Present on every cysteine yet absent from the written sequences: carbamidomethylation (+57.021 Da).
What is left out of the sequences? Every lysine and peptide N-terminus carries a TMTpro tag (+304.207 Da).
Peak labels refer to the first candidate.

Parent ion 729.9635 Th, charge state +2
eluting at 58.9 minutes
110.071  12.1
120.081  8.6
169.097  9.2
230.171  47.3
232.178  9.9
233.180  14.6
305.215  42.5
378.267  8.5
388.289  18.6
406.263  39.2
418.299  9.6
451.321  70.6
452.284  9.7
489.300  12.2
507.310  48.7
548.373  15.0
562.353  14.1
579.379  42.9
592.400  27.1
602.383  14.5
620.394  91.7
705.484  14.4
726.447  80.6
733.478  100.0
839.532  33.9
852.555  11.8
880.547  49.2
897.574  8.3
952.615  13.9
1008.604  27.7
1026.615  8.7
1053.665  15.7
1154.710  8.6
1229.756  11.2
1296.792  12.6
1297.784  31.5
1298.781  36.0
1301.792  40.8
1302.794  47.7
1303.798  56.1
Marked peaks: 451.321 = y(1) +K; 579.379 = y(2) +Q; 726.447 = y(3) +F; 839.532 = y(4) +L; 952.615 = y(5) +L; 1053.665 = y(6) +T; 406.263 = b(1) +T; 507.310 = b(2) +T; 620.394 = b(3) +L; 733.478 = b(4) +L; 880.547 = b(5) +F; 1008.604 = b(6) +Q; 562.353 = y(2)-NH3; 489.300 = b(2)-H2O; 602.383 = b(3)-H2O; 378.267 = a(1); 592.400 = a(3); 705.484 = a(4); 852.555 = a(5); 120.081 = imm F; 305.215 = cleaved tag
Putative peptide: TTLLFQK
Posterior probability: 99%
Also possible: -
Error: +1.5 ppm; Intensity explained: 65%; Bonds covered: 6 of 6; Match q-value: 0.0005; Protein match: Proto-oncogene c-Rel (REL, Q04864); Neutral mass: 1457.912 Da

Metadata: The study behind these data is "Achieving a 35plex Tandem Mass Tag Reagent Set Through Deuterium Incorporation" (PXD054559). The sample analysed here came from Homo sapiens. Experimental condition: material: cells. For digestion, trypsin was used. Precursors were fragmented using HCD.